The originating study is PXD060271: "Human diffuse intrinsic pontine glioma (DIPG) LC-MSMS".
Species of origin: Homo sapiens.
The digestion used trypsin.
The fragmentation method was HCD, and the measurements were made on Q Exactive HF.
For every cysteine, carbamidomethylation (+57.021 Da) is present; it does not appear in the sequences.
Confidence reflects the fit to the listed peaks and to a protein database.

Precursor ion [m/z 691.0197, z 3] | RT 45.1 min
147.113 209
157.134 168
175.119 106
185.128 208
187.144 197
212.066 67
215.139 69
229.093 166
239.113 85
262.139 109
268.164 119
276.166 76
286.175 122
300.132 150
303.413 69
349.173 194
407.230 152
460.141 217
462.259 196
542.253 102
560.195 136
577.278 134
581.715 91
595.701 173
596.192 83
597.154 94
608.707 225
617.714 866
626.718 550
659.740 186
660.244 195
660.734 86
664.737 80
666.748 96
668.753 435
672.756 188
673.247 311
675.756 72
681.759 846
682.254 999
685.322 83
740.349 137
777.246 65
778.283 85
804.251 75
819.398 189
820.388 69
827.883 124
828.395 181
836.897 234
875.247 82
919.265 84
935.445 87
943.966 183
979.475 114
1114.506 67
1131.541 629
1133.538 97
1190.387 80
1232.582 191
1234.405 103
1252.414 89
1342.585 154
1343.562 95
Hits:
- IATITTTHTPSQQGTQETR (confident, 99%)
PTMs: none
Molecular formula: C85H143N27O33
Monoisotopic mass: 2070.0342 Da
Precursor mass error: +1.5 ppm
Bonds covered: 10 of 18
Source protein: Membrane-associated guanylate kinase, WW and PDZ domain-containing protein 1 (MAGI1, Q96QZ7)
Observed mass: 2070.037 Da
Residues whose order the peaks leave open: P10-Q12, Q13-E17
Peak assignments: {"y10": 1131.541, "y15(2+)": 836.897, "b2": 185.128, "y11": 1232.582, "y7": 819.398, "y17(2+)": 943.966, "y15-NH3(2+)": 828.395, "a2": 157.134, "y15-H2O(2+)": 827.883, "b3": 286.175, "b3-H2O": 268.164, "y18(2+)": 979.475, "y1": 175.119, "y17-NH3(2+)": 935.445, "y12(2+)": 685.322, "y2": 276.166, "y10-NH3": 1114.506}